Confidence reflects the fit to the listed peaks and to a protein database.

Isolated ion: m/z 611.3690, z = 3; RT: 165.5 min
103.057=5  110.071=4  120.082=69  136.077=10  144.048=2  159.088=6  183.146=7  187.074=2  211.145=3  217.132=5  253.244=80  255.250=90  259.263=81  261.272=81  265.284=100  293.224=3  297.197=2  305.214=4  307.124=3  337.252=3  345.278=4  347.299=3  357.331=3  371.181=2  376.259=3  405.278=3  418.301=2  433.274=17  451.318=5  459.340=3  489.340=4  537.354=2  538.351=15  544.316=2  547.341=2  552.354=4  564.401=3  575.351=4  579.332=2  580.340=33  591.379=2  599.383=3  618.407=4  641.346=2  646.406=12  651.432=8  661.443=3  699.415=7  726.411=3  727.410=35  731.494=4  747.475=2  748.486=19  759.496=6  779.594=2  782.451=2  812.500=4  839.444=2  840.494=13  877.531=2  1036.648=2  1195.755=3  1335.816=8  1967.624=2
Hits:
- [+304.2071]-QFFLPFPISK[+304.2071] 0.99
Formula: C79[13C]14H140N14[15N]4O19
Error: -2.3 ppm
Intensity explained: 29%
Bonds covered: 8 of 9
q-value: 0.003
Precursor neutral mass: 1831.085 Da
Termini: one end was not made by the enzyme
Assignments:
120.082	imm F
727.410	b(3)
580.340	b(2)
748.486	y(4)
433.274	b(1)
538.351	y(2)
840.494	b(4)
651.432	y(3)
699.415	a(3)
451.318	y(1)
552.354	a(2)
812.500	a(4)
305.214	intact tag
405.278	a(1)

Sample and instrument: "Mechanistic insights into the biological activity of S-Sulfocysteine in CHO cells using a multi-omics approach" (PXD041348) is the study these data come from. The sample material stems from Cricetulus griseus. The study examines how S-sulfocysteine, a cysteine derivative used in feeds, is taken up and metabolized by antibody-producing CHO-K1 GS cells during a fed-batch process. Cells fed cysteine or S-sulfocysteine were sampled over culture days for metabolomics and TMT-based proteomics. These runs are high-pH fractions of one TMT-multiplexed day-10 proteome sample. The sample: run type: fraction series; strain: CHO-K1 GS; material: cells; extract: tryptic peptides, high pH reversed-phase fraction; fraction: fraction 4. Enzymatic digestion was performed using trypsin. Recorded on timsTOF Pro.